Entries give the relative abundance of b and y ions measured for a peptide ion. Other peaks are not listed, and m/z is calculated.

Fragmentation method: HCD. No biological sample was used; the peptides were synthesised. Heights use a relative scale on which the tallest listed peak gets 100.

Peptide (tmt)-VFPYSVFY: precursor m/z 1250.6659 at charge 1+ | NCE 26
329.150	4	y2
329.239	41	b1
476.307	100	b2
573.360	5	b3
736.423	22	b4
775.366	18	y6
823.455	37	b5
922.524	44	b6
1069.592	17	b7

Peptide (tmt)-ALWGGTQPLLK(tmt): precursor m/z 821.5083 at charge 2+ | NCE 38
301.207	100	b1
376.276	71	y1
414.291	90	b2
489.360	30	y2
600.371	24	b3
602.444	4	y3
657.392	12	b4
699.497	65	y4
714.414	10	b5
815.461	13	b6
827.555	5	y5
928.603	3	y6
943.520	26	b7
985.624	6	y7
1040.573	1	b8
1042.646	15	y8
1153.657	7	b9
1228.725	9	y9
1266.741	4	b10
1341.809	3	y10

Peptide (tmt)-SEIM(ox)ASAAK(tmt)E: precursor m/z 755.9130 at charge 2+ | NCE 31
317.202	20	b1
446.245	80	b2
505.318	20	y2
559.329	60	b3
576.355	40	y3
647.393	40	y4
682.386	100	b9²⁺
706.364	40	b4
734.425	60	y5
805.462	60	y6
952.497	40	y7
1065.581	40	y8

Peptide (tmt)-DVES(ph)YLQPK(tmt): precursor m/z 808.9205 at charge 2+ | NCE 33
345.197	22	b1
376.276	8	y1
444.266	12	b2
473.328	100	y2
573.308	16	b3
601.387	11	y3
877.534	7	y5
1016.454	3	b6
1044.533	1	y6
1144.512	5	b7

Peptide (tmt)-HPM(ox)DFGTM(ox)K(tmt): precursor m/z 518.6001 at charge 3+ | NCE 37
184.118	2	b1²⁺
232.645	5	b2²⁺
262.159	5	y2²⁺
306.162	14	b3²⁺
312.683	4	y3²⁺
363.676	50	b4²⁺
367.229	100	b1
376.276	32	y1
414.728	1	y5²⁺
437.210	5	b5²⁺
464.282	3	b2
465.721	6	b6²⁺
523.311	18	y2
594.286	2	y8²⁺
611.317	3	b3
624.359	8	y3
681.380	18	y4
726.344	11	b4
828.449	3	y5
873.413	2	b5
930.434	2	b6
943.476	3	y6

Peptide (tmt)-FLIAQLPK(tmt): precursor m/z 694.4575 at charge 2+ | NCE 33
376.276	8	y1
377.239	33	b1
473.328	100	y2
490.323	43	b2
586.413	23	y3
603.407	42	b3
674.444	27	b4
714.471	19	y4
785.508	40	y5
802.502	41	b5
898.592	22	y6
915.586	42	b6
1011.676	14	y7

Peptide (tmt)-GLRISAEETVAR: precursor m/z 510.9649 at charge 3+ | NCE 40
175.119	100	y1
246.156	17	y2
278.692	32	b3²⁺
287.192	12	b1
335.234	2	b4²⁺
345.224	13	y3
378.750	5	b5²⁺
400.276	38	b2
414.269	8	b6²⁺
446.272	41	y4
478.790	36	b7²⁺
543.311	68	b8²⁺
556.377	2	b3
566.309	2	y10²⁺
575.315	38	y5
593.835	57	b9²⁺
622.852	2	y11²⁺
643.369	16	b10²⁺
678.888	17	b11²⁺
704.357	31	y6
775.394	28	y7
827.530	1	b6
862.427	52	y8
956.573	4	b7
975.511	23	y9
1085.615	9	b8
1131.612	1	y10
1186.663	8	b9

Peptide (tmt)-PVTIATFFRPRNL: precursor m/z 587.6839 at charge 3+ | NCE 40
132.102	3	y1
426.291	40	b2
475.272	4	y7²⁺
499.299	37	y4
527.339	100	b3
561.314	6	y9²⁺
617.856	3	y10²⁺
631.877	8	b9²⁺
640.423	43	b4
668.380	8	y11²⁺
711.460	35	b5
717.914	5	y12²⁺
802.468	28	y6
812.508	14	b6
949.537	3	y7
1050.584	3	y8
1121.621	7	y9
1234.705	3	y10
1335.753	4	y11

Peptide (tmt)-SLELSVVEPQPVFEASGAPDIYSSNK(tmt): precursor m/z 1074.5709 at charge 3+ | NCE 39
317.202	13	b1
376.276	49	y1
430.286	17	b2
490.319	22	y2
559.329	57	b3
577.351	28	y3
664.383	46	y4
672.413	44	b4
759.445	96	b5
827.446	42	y5
858.513	81	b6
940.530	24	y6
957.582	69	b7
1055.557	9	y7
1086.624	100	b8
1152.610	67	y8
1183.677	4	b9
1223.647	8	y9
1280.668	13	y10
1311.736	19	b10
1367.700	10	y11
1438.738	5	y12

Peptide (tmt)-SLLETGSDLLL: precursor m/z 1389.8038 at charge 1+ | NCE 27
317.202	6	b1
430.286	11	b2
543.370	24	b3
672.413	44	b4
718.398	2	y7
773.461	30	b5
830.482	14	b6
847.441	1	y8
917.514	15	b7
960.525	2	y9
1032.541	73	b8
1073.609	1	y10
1145.625	71	b9
1258.709	100	b10

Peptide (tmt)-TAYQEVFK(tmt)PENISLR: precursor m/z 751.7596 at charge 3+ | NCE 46
175.119	100	y1
288.203	13	y2
331.218	79	b1
375.235	12	y3
402.255	91	b2
488.319	13	y4
565.318	65	b3
593.361	2	y8²⁺
602.362	31	y5
666.896	2	y9²⁺
693.377	47	b4
713.411	9	b8²⁺
716.430	3	y10²⁺
731.405	7	y6
822.419	61	b5
826.458	3	b10²⁺
828.457	45	y7
883.480	3	b11²⁺
921.488	19	b6
1068.556	9	b7
1185.715	3	y8
1332.784	5	y9
1431.852	2	y10
1560.895	1	y11

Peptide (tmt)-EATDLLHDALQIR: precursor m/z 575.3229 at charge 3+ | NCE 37
175.119	11	y1
288.203	3	y2
359.213	5	b1
416.262	5	y3
426.738	46	y7²⁺
430.250	5	b2
483.280	4	y8²⁺
505.279	4	b7²⁺
529.346	9	y4
531.298	4	b3
539.822	2	y9²⁺
562.793	16	b8²⁺
598.311	11	b9²⁺
600.383	43	y5
646.325	100	b4
654.854	3	b10²⁺
715.410	71	y6
718.883	2	b11²⁺
759.409	61	b5
852.469	40	y7
872.493	34	b6
965.553	6	y8

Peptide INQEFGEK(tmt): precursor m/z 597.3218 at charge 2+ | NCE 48
228.134	35	b2
356.193	9	b3
376.276	100	y1
505.318	27	y2
562.340	91	y3
709.408	45	y4
838.451	11	y5